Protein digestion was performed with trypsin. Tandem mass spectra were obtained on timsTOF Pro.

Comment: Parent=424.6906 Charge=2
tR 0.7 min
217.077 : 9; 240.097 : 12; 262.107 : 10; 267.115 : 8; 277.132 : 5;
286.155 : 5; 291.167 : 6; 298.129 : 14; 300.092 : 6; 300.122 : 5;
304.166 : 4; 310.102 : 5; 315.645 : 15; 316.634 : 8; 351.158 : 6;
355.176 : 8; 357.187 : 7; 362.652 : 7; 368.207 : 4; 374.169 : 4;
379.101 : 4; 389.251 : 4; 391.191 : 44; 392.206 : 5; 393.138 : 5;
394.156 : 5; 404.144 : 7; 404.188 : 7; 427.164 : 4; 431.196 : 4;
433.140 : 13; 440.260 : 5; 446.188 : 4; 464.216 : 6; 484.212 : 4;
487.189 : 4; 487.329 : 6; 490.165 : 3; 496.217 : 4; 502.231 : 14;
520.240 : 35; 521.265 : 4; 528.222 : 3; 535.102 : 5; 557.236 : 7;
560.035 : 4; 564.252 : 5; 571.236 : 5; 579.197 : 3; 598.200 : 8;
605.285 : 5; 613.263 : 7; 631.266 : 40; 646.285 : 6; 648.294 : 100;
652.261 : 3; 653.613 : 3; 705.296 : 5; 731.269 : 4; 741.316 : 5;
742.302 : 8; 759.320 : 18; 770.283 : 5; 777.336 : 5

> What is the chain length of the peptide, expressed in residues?
7 residues in total.

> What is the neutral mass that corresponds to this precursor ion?
The calculation (m/z − 1.00728) × 2 returns 847.367 Da.

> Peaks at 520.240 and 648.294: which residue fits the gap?
A residue mass of 128.059, that of glutamine (Q), matches the observed gap of 128.054.

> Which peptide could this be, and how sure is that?
1. AEQESER [almost certain, 99%]

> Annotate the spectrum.
286.155: y2-H2O; 304.166: y2; 315.645: y5-H2O^2; 374.169: y3-NH3; 391.191: y3; 502.231: y4-H2O; 520.240: y4; 631.266: y5-NH3; 648.294: y5; 759.320: y6-H2O; 777.336: y6

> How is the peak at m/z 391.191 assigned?
m/z: 391.191 | Ion: y3 | Description: the last 3 residues (SER), charge 1+